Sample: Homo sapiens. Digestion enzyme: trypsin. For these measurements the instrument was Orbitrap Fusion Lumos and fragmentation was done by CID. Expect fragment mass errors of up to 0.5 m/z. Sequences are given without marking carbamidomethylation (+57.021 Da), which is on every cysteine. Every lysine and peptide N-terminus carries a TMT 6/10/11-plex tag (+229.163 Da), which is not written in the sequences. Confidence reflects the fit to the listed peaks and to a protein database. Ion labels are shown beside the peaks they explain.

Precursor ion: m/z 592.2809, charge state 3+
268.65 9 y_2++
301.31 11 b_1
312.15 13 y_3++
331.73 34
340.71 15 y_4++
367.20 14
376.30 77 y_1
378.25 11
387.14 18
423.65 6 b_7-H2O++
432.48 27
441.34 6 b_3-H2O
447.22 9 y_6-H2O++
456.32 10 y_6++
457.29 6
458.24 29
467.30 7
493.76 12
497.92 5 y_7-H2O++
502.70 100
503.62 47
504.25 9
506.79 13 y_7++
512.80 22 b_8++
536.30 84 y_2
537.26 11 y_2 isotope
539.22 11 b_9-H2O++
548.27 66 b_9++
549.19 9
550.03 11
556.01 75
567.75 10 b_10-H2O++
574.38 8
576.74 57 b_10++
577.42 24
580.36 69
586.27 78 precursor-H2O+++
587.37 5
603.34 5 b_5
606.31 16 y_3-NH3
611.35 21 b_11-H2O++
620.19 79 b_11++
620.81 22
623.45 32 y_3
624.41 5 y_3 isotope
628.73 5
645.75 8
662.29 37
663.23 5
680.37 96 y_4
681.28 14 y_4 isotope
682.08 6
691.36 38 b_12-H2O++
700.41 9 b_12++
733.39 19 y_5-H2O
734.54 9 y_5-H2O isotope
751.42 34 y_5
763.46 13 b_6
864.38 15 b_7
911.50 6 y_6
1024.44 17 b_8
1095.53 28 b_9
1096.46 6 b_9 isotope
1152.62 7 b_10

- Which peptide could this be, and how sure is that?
  ATGGSCTCAGSCK
Match confidence: confident, 99%
Alternative assignments: none

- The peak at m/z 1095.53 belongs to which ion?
  Assignment for m/z 1095.53: b_9, i.e. the first 9 residues (ATGGSCTCA), charge 1+.

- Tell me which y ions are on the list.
  y1, y2, y3, y4, y5, y6 and y7.

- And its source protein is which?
  Metallothionein-1E (MT1E, P04732), residues 8 to 20.

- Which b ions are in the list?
  b1, b5, b6, b7, b8, b9, b10, b11 and b12.